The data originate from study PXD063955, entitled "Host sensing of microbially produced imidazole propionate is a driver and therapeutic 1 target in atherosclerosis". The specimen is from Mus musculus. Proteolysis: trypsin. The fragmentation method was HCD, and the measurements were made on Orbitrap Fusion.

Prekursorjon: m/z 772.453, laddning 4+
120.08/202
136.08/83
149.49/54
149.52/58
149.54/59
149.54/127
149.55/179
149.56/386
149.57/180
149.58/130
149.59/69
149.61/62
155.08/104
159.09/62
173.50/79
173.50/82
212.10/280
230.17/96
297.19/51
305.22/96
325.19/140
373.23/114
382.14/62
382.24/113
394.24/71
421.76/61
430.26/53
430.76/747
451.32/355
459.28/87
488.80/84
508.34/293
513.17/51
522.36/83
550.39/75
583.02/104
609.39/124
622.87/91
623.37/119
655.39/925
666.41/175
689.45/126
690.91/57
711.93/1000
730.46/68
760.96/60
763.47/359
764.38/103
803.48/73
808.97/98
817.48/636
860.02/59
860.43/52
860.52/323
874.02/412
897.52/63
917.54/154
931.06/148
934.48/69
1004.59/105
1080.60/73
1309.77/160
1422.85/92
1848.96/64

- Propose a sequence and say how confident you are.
  (+304.21)-K(+304.21)SLEGADLPNLLFYGPPGTGK(+304.21), 90%

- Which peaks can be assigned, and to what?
  120.08: F immonium; 136.08: Y immonium; 155.08: internal GP; 212.10: internal PN; 305.22: intact tag; 325.19: internal LPN; 373.23: y5-H2O(2+); 382.24: y5(2+); 421.76: y6-H2O(2+); 430.76: y6(2+); 451.32: y1; 459.28: y7(2+); 508.34: y2; 609.39: y3; 655.39: b7(2+); 666.41: y4; 711.93: b8(2+); 763.47: y5; 808.97: b10-NH3(2+); 817.48: b10(2+); 860.52: y6; 874.02: b11(2+); 917.54: y7; 1080.60: y8; 1309.77: b7; 1422.85: b8